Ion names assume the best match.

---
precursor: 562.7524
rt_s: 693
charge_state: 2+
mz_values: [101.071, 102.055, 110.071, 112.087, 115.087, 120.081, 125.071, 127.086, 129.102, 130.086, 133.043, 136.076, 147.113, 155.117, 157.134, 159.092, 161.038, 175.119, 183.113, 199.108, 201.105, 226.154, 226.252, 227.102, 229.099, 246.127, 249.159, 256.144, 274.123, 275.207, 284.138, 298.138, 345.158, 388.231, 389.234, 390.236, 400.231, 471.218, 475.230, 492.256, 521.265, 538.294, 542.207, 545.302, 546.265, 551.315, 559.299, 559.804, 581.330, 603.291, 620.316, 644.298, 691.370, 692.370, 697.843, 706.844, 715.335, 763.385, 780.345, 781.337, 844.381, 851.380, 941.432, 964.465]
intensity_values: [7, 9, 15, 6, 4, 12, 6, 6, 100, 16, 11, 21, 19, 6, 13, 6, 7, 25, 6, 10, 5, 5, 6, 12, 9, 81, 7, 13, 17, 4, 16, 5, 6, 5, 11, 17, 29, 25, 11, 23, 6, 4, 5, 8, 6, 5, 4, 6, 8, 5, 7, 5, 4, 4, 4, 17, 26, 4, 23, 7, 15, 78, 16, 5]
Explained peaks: 101.071: imm Q, 112.087: imm R-NH3, 133.043: a1, 136.076: imm Y, 175.119: y1, 246.127: a2, 274.123: b2, 345.158: b3, 475.230: y4-NH3, 492.256: y4, 603.291: y5-NH3, 620.316: y5, 780.345: y6, 851.380: y7, 964.465: y8
Peptide candidates:
1. C[+57.0215]IAC[+57.0215]QPGYR (0.99)
Monoisotopic mass: 1123.4903 Da | Precursor mass error: -0.0 ppm | Explained intensity: 37% | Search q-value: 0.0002 | Species: Homo sapiens | Precursor neutral mass: 1123.490 Da | Order not shown by the fragments: P6-Y8

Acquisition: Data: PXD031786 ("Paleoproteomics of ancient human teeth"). The sample was obtained from Homo sapiens. enzyme=trypsin. Spectra were acquired on Orbitrap Exploris 480.